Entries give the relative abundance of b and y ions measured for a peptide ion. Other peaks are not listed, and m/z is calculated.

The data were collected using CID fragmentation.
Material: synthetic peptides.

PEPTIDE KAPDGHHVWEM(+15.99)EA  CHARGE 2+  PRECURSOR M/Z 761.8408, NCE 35
219.098  3 y2
297.192  4 b3
366.133  205 y3
372.183  3 b7 2+
412.219  342 b4
421.717  11 b8 2+
459.195  41 y7 2+
469.241  24 b5
495.176  79 y4
514.757  30 b9 2+
556.235  30 y9 2+
579.278  123 b10 2+
606.299  281 b6
613.748  21 y10 2+
652.796  624 b11 2+
662.275  710 y11 2+
681.255  535 y5
697.793  411 y12 2+
717.317  999 b12 2+
743.358  380 b7
780.323  94 y6
842.427  939 b8
917.382  344 y7
1028.506  425 b9
1054.441  48 y8
1111.463  511 y9
1157.549  320 b10
1226.490  27 y10
1304.584  28 b11
1323.542  235 y11
1394.579  46 y12

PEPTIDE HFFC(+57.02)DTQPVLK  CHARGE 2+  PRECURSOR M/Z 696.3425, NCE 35
260.197  71 y2
285.135  325 b2
343.216  39 y6 2+
354.134  11 b5 2+
359.265  26 y3
404.658  45 b6 2+
432.203  64 b3
456.318  301 y4
468.687  23 b7 2+
517.213  59 b8 2+
554.279  25 y9 2+
566.748  136 b9 2+
584.377  31 y5
592.234  69 b4
623.290  62 b10 2+
627.813  92 y10 2+
685.424  281 y6
707.261  134 b5
800.451  89 y7
808.308  42 b6
936.367  398 b7
960.482  315 y8
1033.420  36 b8
1107.550  999 y9
1132.488  231 b9
1245.572  143 b10
1254.619  233 y10

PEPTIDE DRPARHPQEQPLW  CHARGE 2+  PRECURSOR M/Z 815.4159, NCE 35
272.135  13 b2
318.181  9 y2
369.188  3 b3
415.234  16 y3
440.225  7 b4
479.752  9 b8 2+
517.756  1 y8 2+
543.293  13 y4
544.273  31 b9 2+
596.326  23 b5
608.302  44 b10 2+
631.325  6 y10 2+
656.829  9 b11 2+
672.335  3 y5
679.852  6 y11 2+
713.371  46 b12 2+
733.385  14 b6
757.902  999 y12 2+
800.394  4 y6
830.438  4 b7
897.446  45 y7
958.497  8 b8
1034.505  32 y8
1087.539  31 b9
1190.607  4 y9
1215.598  4 b10
1261.644  10 y10
1312.651  1 b11
1358.696  85 y11

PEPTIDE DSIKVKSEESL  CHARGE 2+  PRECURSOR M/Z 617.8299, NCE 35
203.066  51 b2
219.134  128 y2
272.160  8 b5 2+
316.150  68 b3
336.208  5 b6 2+
348.177  57 y3
379.724  8 b7 2+
396.211  11 y7 2+
444.245  174 b4
460.258  306 y8 2+
477.219  31 y4
508.767  260 b9 2+
516.800  192 y9 2+
543.314  939 b5
552.283  560 b10 2+
560.316  878 y10 2+
564.251  198 y5
671.409  155 b6
692.346  583 y6
758.441  69 b7
791.415  999 y7
887.483  148 b8
919.509  679 y8
1016.526  245 b9
1032.594  49 y9
1103.558  31 b10
1119.626  1 y10